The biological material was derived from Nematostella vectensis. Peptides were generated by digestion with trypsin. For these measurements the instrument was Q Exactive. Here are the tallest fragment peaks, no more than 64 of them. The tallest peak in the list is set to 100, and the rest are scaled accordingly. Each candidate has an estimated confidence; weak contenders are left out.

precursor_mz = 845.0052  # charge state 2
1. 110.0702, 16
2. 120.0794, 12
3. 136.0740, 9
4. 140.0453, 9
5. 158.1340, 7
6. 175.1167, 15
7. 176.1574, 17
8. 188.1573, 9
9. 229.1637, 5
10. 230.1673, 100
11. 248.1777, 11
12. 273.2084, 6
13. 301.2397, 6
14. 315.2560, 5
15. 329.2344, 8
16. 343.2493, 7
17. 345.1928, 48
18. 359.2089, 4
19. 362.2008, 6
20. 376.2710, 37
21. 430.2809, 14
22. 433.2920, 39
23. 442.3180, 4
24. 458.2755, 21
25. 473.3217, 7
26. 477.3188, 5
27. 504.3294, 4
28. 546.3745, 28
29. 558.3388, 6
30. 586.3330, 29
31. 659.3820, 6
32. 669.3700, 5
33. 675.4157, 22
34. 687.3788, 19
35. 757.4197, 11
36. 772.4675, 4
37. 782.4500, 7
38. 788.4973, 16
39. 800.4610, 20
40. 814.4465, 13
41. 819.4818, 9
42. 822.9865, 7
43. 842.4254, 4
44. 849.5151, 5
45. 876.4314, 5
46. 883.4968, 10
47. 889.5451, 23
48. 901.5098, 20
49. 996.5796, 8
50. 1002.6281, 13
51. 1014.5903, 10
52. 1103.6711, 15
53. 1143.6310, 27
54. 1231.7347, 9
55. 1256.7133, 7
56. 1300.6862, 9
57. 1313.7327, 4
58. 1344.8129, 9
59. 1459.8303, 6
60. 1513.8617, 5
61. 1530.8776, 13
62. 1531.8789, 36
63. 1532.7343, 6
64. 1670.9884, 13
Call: (tmt)-DIQTLTLEIGK(tmt), probability 99%
Elemental formula: C70[13C]8H135N15[15N]2O23 | Theoretical neutral mass: 1688.0126 Da | Precursor error: -9.9 ppm | Backbone bonds with an ion: 10 of 10 | Source protein: NACHT domain-containing protein (NEMVEDRAFT_v1g219373, A7SY65) | Organism: Nematostella vectensis | Cleavage: one end was not made by the enzyme
Annotation: 376.2710 y(1), 433.2920 y(2), 546.3745 y(3), 675.4157 y(4), 788.4973 y(5), 889.5451 y(6), 1002.6281 y(7), 1103.6711 y(8), 1231.7347 y(9), 1344.8129 y(10), 345.1928 b(1), 458.2755 b(2), 586.3330 b(3), 687.3788 b(4), 800.4610 b(5), 901.5098 b(6), 1014.5903 b(7), 1143.6310 b(8), 1256.7133 b(9), 1313.7327 b(10), 669.3700 b(4)-H2O, 782.4500 b(5)-H2O, 883.4968 b(6)-H2O, 996.5796 b(7)-H2O, 430.2809 a(2), 558.3388 a(3), 659.3820 a(4), 772.4675 a(5), 230.1673 tag ion